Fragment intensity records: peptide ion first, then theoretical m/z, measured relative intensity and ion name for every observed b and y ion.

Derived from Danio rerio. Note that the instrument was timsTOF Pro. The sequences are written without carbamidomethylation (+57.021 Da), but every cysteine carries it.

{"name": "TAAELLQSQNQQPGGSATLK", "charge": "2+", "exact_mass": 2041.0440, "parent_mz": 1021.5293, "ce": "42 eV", "peaks": [[244.129, 32.3, "b3"], [260.197, 8.1, "y2"], [361.245, 52.4, "y3"], [373.172, 33.1, "b4"], [432.282, 19.4, "y4"], [486.256, 39.5, "b5"], [519.314, 45.2, "y5"], [576.335, 36.3, "y6"], [599.340, 75.8, "b6"], [633.357, 21.8, "y7"], [727.398, 50.8, "b7"], [730.409, 100.0, "y8"], [814.430, 8.9, "b8"], [858.468, 40.3, "y9"], [942.489, 35.5, "b9"], [986.527, 56.4, "y10"], [1056.532, 25.8, "b10"], [1100.569, 7.3, "y11"], [1184.591, 27.4, "b11"], [1228.628, 31.4, "y12"], [1312.649, 16.1, "b12"], [1315.660, 16.1, "y13"], [1443.719, 9.7, "y14"]]}

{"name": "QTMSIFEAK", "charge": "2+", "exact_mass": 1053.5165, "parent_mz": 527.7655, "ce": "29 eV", "peaks": [[218.150, 27.0, "y2"], [347.193, 46.9, "y3"], [361.154, 13.9, "b3"], [448.186, 16.5, "b4"], [494.261, 100.0, "y4"], [607.345, 24.8, "y5"], [694.377, 60.9, "y6"], [708.339, 4.3, "b6"], [825.417, 32.2, "y7"], [926.465, 9.6, "y8"]]}

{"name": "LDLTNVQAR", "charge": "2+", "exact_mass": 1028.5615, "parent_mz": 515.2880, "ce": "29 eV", "peaks": [[342.202, 55.6, "b3"], [374.215, 24.7, "y3"], [443.250, 77.8, "b4"], [473.283, 40.7, "y4"], [587.326, 100.0, "y5"], [656.361, 12.3, "b6"], [688.374, 86.4, "y6"], [801.458, 100.0, "y7"], [916.485, 75.3, "y8"]]}

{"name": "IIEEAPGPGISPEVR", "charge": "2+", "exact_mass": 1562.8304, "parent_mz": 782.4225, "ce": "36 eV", "peaks": [[227.175, 4.0, "b2"], [274.187, 37.9, "y2"], [356.218, 22.0, "b3"], [403.230, 18.1, "y3"], [485.261, 72.7, "b4"], [500.283, 49.3, "y4"], [556.298, 69.6, "b5"], [587.315, 40.5, "y5"], [653.350, 13.7, "b6"], [700.399, 11.0, "y6"], [710.372, 11.9, "b7"], [757.420, 4.8, "y7"], [807.425, 4.0, "b8"], [854.473, 33.0, "y8"], [864.446, 9.3, "b9"], [911.495, 8.8, "y9"], [977.530, 21.1, "b10"], [1008.547, 100.0, "y10"], [1064.562, 25.1, "b11"], [1079.584, 19.4, "y11"], [1208.627, 21.1, "y12"], [1337.670, 4.8, "y13"]]}

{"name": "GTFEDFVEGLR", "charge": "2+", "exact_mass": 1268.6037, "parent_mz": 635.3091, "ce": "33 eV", "peaks": [[345.224, 21.7, "y3"], [435.187, 42.4, "b4"], [474.267, 45.7, "y4"], [550.214, 44.6, "b5"], [573.336, 100.0, "y5"], [697.283, 39.1, "b6"], [720.404, 23.9, "y6"], [835.431, 79.3, "y7"], [964.473, 53.3, "y8"], [1111.542, 21.7, "y9"]]}

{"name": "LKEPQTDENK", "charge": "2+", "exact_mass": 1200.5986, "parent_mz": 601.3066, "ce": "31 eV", "peaks": [[242.186, 56.1, "b2"], [261.156, 59.3, "y2"], [371.229, 30.8, "b3"], [390.198, 43.9, "y3"], [505.225, 38.5, "y4"], [606.273, 22.0, "y5"], [734.332, 9.9, "y6"], [812.415, 11.0, "b7"], [831.384, 100.0, "y7"], [941.457, 43.9, "b8"], [960.427, 41.7, "y8"], [1055.500, 9.9, "b9"], [1088.522, 9.9, "y9"]]}

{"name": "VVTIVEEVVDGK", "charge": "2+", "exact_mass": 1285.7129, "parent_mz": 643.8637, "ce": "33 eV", "peaks": [[199.144, 10.6, "b2"], [204.134, 7.2, "y2"], [300.192, 49.9, "b3"], [319.161, 27.0, "y3"], [413.276, 7.5, "b4"], [418.230, 40.1, "y4"], [512.344, 12.5, "b5"], [517.298, 16.4, "y5"], [641.387, 6.4, "b6"], [646.341, 46.2, "y6"], [770.429, 3.1, "b7"], [775.383, 24.5, "y7"], [874.452, 100.0, "y8"], [987.536, 12.5, "y9"], [1088.583, 5.9, "y10"], [1187.652, 14.8, "y11"]]}

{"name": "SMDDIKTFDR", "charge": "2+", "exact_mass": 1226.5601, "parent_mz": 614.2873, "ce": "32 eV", "peaks": [[219.080, 14.0, "b2"], [334.107, 41.9, "b3"], [437.214, 21.9, "y3"], [449.134, 100.0, "b4"], [538.262, 64.2, "y4"], [562.218, 13.5, "b5"], [666.357, 42.8, "y5"], [690.313, 9.8, "b6"], [779.441, 4.2, "y6"], [791.360, 9.3, "b7"], [894.468, 22.3, "y7"], [938.429, 5.6, "b8"], [1009.495, 21.4, "y8"]]}

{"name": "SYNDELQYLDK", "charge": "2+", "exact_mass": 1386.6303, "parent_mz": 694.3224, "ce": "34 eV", "peaks": [[262.140, 40.4, "y2"], [375.224, 69.2, "y3"], [480.173, 82.7, "b4"], [538.287, 100.0, "y4"], [666.346, 17.3, "y5"], [779.430, 48.1, "y6"], [850.358, 36.5, "b7"], [908.472, 75.0, "y7"], [1013.421, 38.5, "b8"], [1023.499, 82.7, "y8"], [1137.542, 21.2, "y9"]]}

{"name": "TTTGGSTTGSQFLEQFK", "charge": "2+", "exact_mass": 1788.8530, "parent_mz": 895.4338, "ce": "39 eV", "peaks": [[361.172, 67.4, "b4"], [422.240, 58.2, "y3"], [505.225, 51.2, "b6"], [551.282, 23.3, "y4"], [606.273, 97.7, "b7"], [664.366, 100.0, "y5"], [707.321, 74.4, "b8"], [811.435, 48.8, "y6"], [1026.526, 23.3, "y8"], [1083.547, 20.9, "y9"], [1126.501, 23.3, "b12"]]}

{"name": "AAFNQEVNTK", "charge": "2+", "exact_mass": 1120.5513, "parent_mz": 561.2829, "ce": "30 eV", "peaks": [[248.160, 57.9, "y2"], [362.203, 100.0, "y3"], [404.193, 69.5, "b4"], [461.272, 47.4, "y4"], [532.251, 57.9, "b5"], [590.314, 21.1, "y5"], [661.294, 9.5, "b6"], [718.373, 38.9, "y6"], [832.416, 58.9, "y7"], [979.484, 43.2, "y8"], [1050.521, 36.8, "y9"]]}

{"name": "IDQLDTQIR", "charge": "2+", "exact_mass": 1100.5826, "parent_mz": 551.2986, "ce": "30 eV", "peaks": [[288.203, 96.1, "y2"], [357.177, 92.1, "b3"], [416.262, 60.8, "y3"], [470.261, 49.0, "b4"], [517.309, 43.1, "y4"], [632.336, 78.4, "y5"], [686.336, 23.5, "b6"], [745.420, 51.0, "y6"], [873.479, 78.4, "y7"], [988.506, 100.0, "y8"]]}